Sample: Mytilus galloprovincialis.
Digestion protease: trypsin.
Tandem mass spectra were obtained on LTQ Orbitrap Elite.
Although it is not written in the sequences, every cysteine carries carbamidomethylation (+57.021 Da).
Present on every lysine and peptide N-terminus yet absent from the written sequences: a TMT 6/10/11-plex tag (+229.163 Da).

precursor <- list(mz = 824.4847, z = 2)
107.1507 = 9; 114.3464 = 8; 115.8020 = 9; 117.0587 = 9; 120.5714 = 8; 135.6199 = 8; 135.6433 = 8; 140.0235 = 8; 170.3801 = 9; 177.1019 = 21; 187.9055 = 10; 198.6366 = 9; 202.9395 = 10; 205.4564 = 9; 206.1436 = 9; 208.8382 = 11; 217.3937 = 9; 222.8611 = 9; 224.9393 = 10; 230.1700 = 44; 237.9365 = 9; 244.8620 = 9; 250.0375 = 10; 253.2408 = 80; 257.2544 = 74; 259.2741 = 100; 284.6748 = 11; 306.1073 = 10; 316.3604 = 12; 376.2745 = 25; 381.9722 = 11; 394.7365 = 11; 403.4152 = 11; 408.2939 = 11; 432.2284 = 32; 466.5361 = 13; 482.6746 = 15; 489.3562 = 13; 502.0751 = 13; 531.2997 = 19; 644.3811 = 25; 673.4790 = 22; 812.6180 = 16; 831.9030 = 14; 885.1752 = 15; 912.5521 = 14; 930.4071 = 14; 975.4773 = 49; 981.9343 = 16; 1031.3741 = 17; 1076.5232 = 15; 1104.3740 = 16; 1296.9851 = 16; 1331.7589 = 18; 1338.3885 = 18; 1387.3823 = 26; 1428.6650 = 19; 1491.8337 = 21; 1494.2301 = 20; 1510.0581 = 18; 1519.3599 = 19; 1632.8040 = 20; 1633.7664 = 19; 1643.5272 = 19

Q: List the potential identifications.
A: SDVLSEDAILK [very high]

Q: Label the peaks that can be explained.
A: 975.4773: b7 | 230.1700: tag ion | 432.2284: b2 | 644.3811: b4 | 376.2745: y1 | 673.4790: y4 | 531.2997: b3 | 1331.7589: y10 | 489.3562: y2

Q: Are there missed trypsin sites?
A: No site was missed.

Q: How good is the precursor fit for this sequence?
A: m/z (calc) = 824.4821; error = +3.2 ppm.

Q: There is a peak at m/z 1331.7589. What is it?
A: Ion: y10. m/z: 1331.7589. Corresponds to the last 10 residues (DVLSEDAILK), charge 1+.